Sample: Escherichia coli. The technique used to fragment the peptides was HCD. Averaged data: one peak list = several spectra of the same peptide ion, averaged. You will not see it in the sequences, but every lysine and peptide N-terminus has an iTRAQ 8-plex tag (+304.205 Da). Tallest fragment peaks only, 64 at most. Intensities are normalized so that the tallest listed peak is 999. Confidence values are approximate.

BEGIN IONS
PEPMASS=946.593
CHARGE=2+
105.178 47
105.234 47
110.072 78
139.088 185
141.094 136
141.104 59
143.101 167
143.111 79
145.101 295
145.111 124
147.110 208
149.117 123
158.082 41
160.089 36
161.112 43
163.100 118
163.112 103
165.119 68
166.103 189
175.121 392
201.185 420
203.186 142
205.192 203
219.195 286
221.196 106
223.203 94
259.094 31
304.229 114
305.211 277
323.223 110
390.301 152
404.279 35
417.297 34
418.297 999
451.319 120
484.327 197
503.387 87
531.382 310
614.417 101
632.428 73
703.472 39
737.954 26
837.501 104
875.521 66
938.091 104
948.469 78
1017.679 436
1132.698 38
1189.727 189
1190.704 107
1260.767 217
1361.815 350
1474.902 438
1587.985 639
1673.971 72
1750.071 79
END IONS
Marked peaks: 175.121 -> y1; 484.327 -> y4; 1017.679 -> y6; 1132.698 -> y7; 1189.727 -> y8; 1260.767 -> y9; 1361.815 -> y10; 1474.902 -> y11; 737.954 -> y11(2+); 418.297 -> b1; 531.382 -> b2; 632.428 -> b3; 703.472 -> b4; 875.521 -> b6; 614.417 -> b3-H2O; 1587.985 -> b10-NH3; 390.301 -> a1; 503.387 -> a2; 938.091 -> precursor-NH3(2+); 305.211 -> tag ion
Best hit: LLTAGDTKPVLR - 99%
Modifications: only the fixed ones; Molecular formula: C71[13C]14H150N22[15N]2O23; Bond coverage: 8 of 11; Protein: Respiratory nitrate reductase 1 beta chain (narH, P11349); Species: Escherichia coli; Residues the ladder does not order: T7-K8, P9-L11